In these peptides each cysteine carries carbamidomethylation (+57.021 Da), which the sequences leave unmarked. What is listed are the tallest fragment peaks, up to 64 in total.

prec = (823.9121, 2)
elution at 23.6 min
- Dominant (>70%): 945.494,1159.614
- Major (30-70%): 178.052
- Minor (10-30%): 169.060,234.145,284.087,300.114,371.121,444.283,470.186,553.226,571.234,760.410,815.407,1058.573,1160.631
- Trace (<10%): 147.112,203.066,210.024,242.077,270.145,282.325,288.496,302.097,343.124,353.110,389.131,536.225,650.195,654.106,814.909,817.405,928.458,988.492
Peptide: EGDSVTIGQCRPLSK [99%]
Chemical formula: C67H115N21O25S
Theoretical neutral mass: 1645.8094 Da
Share of listed intensity explained: 69%
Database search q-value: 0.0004
Identified fragments:
y1: 147.112
b2-H2O: 169.060
internal DS: 203.066
y2: 234.145
b3-H2O: 284.087
b3: 302.097
b4-H2O: 371.121
b4: 389.131
y4: 444.283
b5-H2O: 470.186
b6-H2O: 571.234
y6: 760.410
p-H2O²⁺: 814.909
p-NH3²⁺: 815.407
y8-NH3: 928.458
y8: 945.494
y9: 1058.573
y10: 1159.614

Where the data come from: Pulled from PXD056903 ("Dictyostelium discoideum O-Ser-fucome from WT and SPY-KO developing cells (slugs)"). The sample was obtained from Dictyostelium discoideum. Recorded for this sample: strain: AX3; genotype: wild type; treatment: immunoprecipitation with anti-O-Ser-fucose antibody; extract: anti-FOS immunoprecipitate. The peptides result from digestion with trypsin. Fragmentation by HCD; spectra measured on Q Exactive Plus.